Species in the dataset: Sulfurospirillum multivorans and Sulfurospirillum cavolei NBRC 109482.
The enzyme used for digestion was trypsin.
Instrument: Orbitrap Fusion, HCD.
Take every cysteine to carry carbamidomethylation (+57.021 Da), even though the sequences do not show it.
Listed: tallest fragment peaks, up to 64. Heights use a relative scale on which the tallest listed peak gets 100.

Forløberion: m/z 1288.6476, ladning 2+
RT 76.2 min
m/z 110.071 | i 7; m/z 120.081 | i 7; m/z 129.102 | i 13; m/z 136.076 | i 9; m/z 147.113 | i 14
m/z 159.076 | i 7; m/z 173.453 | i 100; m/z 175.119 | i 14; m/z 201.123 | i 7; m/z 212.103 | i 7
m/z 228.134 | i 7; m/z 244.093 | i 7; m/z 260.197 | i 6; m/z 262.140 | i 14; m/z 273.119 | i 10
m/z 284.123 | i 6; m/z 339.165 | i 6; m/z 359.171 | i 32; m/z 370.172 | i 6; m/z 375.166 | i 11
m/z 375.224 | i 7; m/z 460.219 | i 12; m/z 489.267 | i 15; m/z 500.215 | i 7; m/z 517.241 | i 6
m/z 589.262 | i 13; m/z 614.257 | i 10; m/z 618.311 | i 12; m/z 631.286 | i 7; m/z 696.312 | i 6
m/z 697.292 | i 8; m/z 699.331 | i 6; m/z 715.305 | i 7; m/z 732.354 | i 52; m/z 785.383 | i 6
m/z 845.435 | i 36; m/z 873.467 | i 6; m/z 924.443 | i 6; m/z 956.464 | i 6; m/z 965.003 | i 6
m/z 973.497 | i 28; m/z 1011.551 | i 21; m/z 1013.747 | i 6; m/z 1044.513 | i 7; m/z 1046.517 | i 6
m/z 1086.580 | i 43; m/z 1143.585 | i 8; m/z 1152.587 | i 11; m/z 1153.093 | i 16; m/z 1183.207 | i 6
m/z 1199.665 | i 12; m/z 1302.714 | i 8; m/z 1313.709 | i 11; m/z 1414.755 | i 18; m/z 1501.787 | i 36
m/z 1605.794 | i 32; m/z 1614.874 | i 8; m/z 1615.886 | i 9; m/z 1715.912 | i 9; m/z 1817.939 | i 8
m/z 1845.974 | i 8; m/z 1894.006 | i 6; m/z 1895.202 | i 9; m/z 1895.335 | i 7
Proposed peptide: SANPFNTETLSTNILQINENIDK (99%)
Theoretical neutral mass: 2575.2766 Da; Precursor error: +1.6 ppm; Bonds covered: 20 of 22; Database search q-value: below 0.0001; Source protein: PHP/AAA ATPase domain-containing protein (SMUL_1512, A0AA86AND0); Protein positions: 544-566; Neutral mass: 2575.281 Da
Fragment matches: y(1) +K at 147.113, y(2) +D at 262.140, y(3) +I at 375.224, y(4) +N at 489.267, y(5) +E at 618.311, y(6) +N at 732.354, y(7) +I at 845.435, y(8) +Q at 973.497, y(9) +L at 1086.580, y(10) +I at 1199.665, y(11) +N at 1313.709, y(12) +T at 1414.755, y(13) +S at 1501.787, y(14) +L at 1614.874, y(15) +T at 1715.912, y(20)++ at 1152.587, b(2) +SA at 159.076, b(3) +N at 273.119, b(4) +P at 370.172, b(5) +F at 517.241, b(6) +N at 631.286, y(1)-H2O at 129.102, y(8)-NH3 at 956.464, y(17)-NH3++ at 965.003, y(20)-H2O++ at 1143.585, b(5)-NH3 at 500.215, b(6)-NH3 at 614.257, b(7)-NH3 at 715.305, int LS at 201.123, int NP at 212.103, int NI at 228.134, int NE at 244.093, int NPF at 359.171, int PFNT at 460.219, int PFNTE at 589.262, imm. F at 120.081, y(20)++ M+1 at 1153.093, y(14) M+1 at 1615.886